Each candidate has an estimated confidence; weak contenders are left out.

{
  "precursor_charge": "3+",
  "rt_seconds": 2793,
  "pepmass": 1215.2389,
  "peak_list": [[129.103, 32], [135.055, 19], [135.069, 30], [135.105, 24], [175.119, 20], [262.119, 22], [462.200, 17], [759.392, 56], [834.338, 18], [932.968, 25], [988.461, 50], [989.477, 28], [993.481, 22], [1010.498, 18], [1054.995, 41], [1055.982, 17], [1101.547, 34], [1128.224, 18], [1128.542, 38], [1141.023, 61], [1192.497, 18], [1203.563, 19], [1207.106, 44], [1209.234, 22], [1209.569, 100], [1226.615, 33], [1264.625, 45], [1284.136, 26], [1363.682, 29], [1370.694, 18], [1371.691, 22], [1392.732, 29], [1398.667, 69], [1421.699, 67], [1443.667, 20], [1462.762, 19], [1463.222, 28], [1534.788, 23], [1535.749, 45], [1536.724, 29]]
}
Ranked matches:
1. FNAEEEKGGDDFAEQLSKLGDVYINDAFGTAHR (confidence 90%)
Theoretical neutral mass: 3642.6863 Da | Error: +2.4 ppm | Explained intensity: 50% | Bond coverage: 13 of 32 | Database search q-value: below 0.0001 | Source protein: Phosphoglycerate kinase (pgk, F0RHC6) | Organism: Cellulophaga lytica | Stretches of unproven order: F1-N2, A3-E4, E5-K7, G8-D10, F12-Q15, L16-L19, G20-D21, N25-D26, A27-H32
Peak labels: 1209.569 -> prec-NH3+++ | 1398.667 -> y26++ | 1141.023 -> b21++ | 759.392 -> y7 | 988.461 -> y9 | 1264.625 -> y11 | 1054.995 -> b19++ | 1101.547 -> y10 | 1226.615 -> y22++ | 1363.682 -> y12 | 1284.136 -> y23++ | 262.119 -> b2 | 1209.234 -> prec-H2O+++ | 175.119 -> y1 | 834.338 -> b15++ | 462.200 -> b4

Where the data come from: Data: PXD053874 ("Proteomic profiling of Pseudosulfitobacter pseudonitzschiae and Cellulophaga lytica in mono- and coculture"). Species listed for the study: Cellulophaga lytica and Pseudosulfitobacter pseudonitzschiae. Sample details: material: cells from agar colonies; medium: RMAR agar (1.2% agar). Proteolysis was carried out with trypsin. Acquisition details: instrument Orbitrap Exploris 480, fragmentation HCD.